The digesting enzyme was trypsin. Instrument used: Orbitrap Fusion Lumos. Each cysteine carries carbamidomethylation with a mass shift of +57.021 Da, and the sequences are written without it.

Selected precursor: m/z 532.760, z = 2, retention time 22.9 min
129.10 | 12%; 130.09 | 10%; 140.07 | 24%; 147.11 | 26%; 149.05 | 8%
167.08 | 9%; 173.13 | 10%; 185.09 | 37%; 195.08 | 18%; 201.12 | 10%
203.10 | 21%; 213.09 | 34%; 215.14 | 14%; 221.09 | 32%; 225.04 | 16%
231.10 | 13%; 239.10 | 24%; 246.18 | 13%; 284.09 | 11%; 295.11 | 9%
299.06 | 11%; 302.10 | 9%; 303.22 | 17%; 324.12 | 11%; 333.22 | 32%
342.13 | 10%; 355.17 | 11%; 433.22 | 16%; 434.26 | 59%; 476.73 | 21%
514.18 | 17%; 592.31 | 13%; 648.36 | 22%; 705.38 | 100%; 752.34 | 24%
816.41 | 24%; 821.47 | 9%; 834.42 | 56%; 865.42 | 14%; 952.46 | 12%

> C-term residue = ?
Lysine [K].

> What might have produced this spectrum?
1. ETEGDVTSVK, almost certain

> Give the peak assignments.
mz,ion
129.10,y1-H2O
130.09,y1-NH3
147.11,y1
173.13,internal VT-CO
201.12,internal VT
203.10,a2
213.09,b2-H2O
231.10,b2
246.18,y2
284.09,internal EGD-H2O
302.10,internal EGD
333.22,y3
342.13,b3-H2O
434.26,y4
514.18,b5-H2O
648.36,y6
705.38,y7
816.41,y8-H2O
834.42,y8

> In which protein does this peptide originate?
T-complex protein 1 subunit theta (Cct8, P42932), residues 226 to 235 (other genes whose proteins hold it: 1).